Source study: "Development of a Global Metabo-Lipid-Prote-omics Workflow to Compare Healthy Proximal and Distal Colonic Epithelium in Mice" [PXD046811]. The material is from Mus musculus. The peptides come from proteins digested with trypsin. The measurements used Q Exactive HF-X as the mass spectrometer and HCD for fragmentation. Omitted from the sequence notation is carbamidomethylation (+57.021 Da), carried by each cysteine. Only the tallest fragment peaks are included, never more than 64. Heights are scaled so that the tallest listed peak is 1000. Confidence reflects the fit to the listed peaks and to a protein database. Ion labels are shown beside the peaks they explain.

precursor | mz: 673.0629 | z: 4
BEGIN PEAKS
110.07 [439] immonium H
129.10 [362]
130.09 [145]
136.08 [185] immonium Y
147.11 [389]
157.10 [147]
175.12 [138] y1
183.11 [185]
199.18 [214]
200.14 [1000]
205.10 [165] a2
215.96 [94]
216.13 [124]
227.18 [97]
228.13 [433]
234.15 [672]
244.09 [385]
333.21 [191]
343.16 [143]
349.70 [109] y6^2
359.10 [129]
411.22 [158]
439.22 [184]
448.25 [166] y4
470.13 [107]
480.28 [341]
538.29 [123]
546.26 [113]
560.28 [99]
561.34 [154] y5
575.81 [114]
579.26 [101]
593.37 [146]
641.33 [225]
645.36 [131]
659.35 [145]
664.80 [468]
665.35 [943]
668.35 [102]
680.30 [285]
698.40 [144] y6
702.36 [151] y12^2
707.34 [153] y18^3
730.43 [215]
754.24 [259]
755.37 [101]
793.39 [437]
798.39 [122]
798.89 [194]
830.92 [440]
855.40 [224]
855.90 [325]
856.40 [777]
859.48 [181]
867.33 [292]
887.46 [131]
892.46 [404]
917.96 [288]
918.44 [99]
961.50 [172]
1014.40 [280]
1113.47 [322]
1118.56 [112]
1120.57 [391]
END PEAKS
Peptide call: TMEAHPYSTMHNSNNYLHLSVSR, 90%
Molecular formula: C114H173N35O37S2
Mass error: +1.9 ppm
Share of listed intensity explained: 11%
Cleavages seen: 6 of 22
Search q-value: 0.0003
From protein: Complement C3 (C3, P01027)
Precursor neutral mass: 2688.222 Da
Residues whose order the peaks leave open: T1-H5, P6-H11, N12-L17, S20-S22